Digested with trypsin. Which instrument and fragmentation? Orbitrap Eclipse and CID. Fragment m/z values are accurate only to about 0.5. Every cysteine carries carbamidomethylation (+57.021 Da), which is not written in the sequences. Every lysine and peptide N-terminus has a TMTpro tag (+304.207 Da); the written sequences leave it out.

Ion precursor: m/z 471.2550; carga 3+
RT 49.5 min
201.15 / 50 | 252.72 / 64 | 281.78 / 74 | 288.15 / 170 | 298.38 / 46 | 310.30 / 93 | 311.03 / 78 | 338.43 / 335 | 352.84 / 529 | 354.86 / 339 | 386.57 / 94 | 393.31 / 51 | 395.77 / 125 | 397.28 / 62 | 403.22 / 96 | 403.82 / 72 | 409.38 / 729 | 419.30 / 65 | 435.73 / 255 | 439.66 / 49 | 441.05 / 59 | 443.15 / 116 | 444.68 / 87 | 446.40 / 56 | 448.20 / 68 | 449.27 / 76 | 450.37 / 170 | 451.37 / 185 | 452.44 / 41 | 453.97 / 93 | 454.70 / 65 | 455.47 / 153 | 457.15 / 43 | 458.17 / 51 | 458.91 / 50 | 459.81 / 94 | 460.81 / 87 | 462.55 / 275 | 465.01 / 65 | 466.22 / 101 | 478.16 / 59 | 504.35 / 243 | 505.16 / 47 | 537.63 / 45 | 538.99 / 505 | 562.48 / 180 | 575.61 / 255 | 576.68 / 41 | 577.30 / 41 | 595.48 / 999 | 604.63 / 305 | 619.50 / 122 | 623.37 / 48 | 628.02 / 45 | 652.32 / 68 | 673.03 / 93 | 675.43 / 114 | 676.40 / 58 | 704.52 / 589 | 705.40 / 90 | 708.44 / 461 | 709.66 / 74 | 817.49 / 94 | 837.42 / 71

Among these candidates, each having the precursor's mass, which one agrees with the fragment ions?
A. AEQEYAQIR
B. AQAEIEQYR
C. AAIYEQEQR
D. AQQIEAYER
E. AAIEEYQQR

B = AQAEIEQYR. Series b and y, matched ions: 3 for A, 13 for B, 0 for C, 2 for D and 0 for E.

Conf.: near certain
Interpreted peaks: y4²⁺ at 298.38, y2 at 338.43, b4²⁺ at 352.84, y5²⁺ at 354.86, b5²⁺ at 409.38, y6²⁺ at 419.30, y3-NH3 at 449.27, y3 at 466.22, b2 at 504.35, b2+i at 505.16, b3 at 575.61, b3+i at 576.68, y4 at 595.48, b8²⁺ at 619.50, b4 at 704.52, b4+i at 705.40, y5 at 708.44, b5 at 817.49, y6 at 837.42